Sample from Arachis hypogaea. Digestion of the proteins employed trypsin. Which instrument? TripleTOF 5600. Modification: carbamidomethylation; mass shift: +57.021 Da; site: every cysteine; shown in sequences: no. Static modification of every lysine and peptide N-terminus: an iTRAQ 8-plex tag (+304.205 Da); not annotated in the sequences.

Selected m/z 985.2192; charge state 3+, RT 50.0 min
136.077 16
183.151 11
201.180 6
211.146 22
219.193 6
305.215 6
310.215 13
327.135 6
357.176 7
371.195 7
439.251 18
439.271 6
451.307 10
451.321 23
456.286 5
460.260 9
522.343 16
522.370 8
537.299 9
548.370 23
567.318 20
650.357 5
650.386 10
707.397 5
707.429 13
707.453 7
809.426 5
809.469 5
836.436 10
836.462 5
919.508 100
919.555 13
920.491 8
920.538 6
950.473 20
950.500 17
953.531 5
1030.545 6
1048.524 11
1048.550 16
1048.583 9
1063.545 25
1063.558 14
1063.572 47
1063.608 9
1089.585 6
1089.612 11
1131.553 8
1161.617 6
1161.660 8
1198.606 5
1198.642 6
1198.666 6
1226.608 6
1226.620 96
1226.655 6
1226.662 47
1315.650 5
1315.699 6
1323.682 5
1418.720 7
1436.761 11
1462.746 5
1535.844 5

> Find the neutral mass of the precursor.
That works out to 2952.636 Da: (m/z − 1.00728) × 3.

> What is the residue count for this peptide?
The peptide has 21 residues.

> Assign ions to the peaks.
* 919.508 = y6
* 1063.572 = b7
* 451.321 = y1
* 439.251 = internal-PLVE
* 950.500 = b6
* 1048.550 = y7
* 136.077 = Y immonium
* 707.429 = y4
* 1436.761 = b10
* 836.436 = b5
* 650.386 = b3
* 537.299 = b2
* 460.260 = y6 2+
* 1161.660 = y8
* 357.176 = internal-ENL
* 1418.720 = y10
* 1030.545 = y7-H2O
* 1198.642 = a8
* 1226.655 = b8
* 707.397 = b4
* 1323.682 = b9
* 1535.844 = b11

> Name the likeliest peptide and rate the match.
TMLGENLYPLVEQLEPDNAAK, 0.99